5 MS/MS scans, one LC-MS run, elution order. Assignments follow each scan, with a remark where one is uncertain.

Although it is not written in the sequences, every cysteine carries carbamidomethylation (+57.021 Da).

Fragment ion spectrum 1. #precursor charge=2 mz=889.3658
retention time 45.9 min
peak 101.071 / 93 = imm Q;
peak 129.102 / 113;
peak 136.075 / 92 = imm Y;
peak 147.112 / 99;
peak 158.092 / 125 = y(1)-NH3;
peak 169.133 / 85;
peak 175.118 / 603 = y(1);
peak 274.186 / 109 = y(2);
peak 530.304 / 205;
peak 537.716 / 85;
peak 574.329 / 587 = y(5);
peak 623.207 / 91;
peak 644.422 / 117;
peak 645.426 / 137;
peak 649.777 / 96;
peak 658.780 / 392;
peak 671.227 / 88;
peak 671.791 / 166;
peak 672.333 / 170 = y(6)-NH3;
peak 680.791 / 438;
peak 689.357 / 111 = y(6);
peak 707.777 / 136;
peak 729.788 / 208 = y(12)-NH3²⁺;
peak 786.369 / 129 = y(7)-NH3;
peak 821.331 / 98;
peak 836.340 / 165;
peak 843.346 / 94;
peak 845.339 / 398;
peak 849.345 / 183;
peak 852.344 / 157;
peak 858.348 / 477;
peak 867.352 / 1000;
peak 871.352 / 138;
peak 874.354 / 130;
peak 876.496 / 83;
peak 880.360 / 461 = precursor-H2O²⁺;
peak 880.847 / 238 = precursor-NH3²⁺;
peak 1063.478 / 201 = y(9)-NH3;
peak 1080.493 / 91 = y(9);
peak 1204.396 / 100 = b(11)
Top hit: TGSGDIENYNDATQVR with a calcium ion in place of two protons (+37.947 Da) (unlocalised) (40%)

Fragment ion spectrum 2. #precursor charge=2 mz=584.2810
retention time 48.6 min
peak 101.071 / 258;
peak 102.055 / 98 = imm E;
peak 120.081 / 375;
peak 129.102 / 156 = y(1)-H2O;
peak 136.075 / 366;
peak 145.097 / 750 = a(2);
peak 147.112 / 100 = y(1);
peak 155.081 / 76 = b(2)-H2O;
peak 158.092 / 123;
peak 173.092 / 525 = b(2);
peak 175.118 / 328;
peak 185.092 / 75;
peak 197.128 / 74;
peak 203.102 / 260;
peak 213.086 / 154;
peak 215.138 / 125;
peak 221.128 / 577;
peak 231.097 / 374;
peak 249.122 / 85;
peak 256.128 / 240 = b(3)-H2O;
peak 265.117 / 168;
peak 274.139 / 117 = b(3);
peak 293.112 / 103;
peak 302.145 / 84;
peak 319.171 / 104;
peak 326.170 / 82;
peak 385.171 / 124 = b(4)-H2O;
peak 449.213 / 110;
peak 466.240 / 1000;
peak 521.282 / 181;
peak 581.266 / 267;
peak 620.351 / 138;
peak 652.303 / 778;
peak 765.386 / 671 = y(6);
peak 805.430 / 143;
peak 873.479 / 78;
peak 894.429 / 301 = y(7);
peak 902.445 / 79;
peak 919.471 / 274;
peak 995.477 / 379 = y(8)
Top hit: TATEEDVKM(+15.99)K (75%)

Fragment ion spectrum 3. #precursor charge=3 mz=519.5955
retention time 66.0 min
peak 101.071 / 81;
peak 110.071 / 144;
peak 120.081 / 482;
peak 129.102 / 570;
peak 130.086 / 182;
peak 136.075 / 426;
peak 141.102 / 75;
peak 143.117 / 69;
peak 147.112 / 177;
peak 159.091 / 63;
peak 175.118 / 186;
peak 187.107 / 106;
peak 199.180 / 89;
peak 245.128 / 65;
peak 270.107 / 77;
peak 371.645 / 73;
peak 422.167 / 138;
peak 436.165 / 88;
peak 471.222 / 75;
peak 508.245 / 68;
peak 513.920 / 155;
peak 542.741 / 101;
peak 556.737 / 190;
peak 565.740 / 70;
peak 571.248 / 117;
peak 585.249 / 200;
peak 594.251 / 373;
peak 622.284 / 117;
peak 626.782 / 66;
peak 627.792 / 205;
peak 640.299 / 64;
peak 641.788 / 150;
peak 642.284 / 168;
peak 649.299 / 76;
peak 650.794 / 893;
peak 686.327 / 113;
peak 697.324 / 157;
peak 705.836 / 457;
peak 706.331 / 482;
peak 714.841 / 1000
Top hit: no peptide assigned

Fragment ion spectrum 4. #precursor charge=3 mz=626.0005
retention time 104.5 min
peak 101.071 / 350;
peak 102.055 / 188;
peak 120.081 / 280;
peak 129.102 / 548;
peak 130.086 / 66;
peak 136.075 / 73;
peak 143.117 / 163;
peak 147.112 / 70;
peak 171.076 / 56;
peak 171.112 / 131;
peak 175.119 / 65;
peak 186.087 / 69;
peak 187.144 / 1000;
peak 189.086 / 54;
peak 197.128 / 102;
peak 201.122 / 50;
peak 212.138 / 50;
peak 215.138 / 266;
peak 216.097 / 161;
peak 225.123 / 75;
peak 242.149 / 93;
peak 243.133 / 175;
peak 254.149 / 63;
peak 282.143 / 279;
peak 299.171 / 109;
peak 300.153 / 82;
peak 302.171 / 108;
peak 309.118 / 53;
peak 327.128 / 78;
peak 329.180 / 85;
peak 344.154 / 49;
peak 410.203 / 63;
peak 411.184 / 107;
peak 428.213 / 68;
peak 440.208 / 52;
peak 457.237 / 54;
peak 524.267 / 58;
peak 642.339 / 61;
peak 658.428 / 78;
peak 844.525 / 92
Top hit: unidentified

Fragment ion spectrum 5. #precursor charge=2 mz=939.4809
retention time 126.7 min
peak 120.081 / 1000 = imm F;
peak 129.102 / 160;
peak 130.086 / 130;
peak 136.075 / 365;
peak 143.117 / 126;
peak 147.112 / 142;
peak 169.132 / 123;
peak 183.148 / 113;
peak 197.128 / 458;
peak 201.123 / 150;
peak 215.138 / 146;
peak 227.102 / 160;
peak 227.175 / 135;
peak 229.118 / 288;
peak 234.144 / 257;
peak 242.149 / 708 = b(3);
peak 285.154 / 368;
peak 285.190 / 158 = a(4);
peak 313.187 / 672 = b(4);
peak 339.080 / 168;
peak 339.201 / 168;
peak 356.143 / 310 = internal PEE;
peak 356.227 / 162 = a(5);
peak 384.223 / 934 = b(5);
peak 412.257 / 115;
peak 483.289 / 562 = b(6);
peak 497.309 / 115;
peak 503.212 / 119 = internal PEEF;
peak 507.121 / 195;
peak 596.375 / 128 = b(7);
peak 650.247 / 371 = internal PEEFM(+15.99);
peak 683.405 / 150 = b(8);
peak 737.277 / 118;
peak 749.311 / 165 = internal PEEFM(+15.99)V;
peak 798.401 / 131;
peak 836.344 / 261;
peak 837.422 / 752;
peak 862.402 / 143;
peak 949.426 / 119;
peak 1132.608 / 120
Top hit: AAVAAVLSPEEFM(+15.99)VLLDS (60%)

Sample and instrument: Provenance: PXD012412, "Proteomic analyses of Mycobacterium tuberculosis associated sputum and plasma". The study covers Mycobacterium tuberculosis and Homo sapiens. Proteomic survey of sputum and blood plasma from people with active tuberculosis, latent tuberculosis and healthy individuals, aiming to find biomarkers that distinguish infection outcomes. The sample: extract: FASP tryptic digest. Digestion was done with trypsin. Instrument: Q Exactive (fragmentation by HCD).